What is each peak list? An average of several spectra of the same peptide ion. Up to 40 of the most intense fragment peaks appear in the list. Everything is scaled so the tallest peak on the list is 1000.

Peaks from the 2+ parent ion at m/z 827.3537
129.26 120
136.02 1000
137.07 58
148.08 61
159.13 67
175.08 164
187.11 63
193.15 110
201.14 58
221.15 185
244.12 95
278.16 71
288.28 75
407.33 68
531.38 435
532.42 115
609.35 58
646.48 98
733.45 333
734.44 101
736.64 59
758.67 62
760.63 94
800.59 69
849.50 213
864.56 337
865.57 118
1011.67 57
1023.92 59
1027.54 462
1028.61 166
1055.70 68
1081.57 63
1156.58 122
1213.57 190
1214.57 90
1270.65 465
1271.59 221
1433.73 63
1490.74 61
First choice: YGYGGEYMSDGWLR - very high
PTMs: none
Explained intensity: 63%
Bonds covered: 12 of 13
Residues whose order the peaks leave open: G11-W12
Matched peaks: 159.13: W immonium | 175.08: y1 | 193.15: a2 | 221.15: b2 | 288.28: y2 | 531.38: y4 | 532.42: y4 M+1 | 609.35: b6-H2O | 646.48: y5 | 733.45: y6 | 734.44: y6 M+1 | 864.56: y7 | 865.57: y7 M+1 | 1027.54: y8 | 1028.61: y8 M+1 | 1156.58: y9 | 1213.57: y10 | 1214.57: y10 M+1 | 1270.65: y11 | 1271.59: y11 M+1 | 1433.73: y12 | 1490.74: y13

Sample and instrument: The sample was sourced from Zea mays. Fragment ions were generated by HCD. Expect fragment mass errors of up to 0.5 m/z.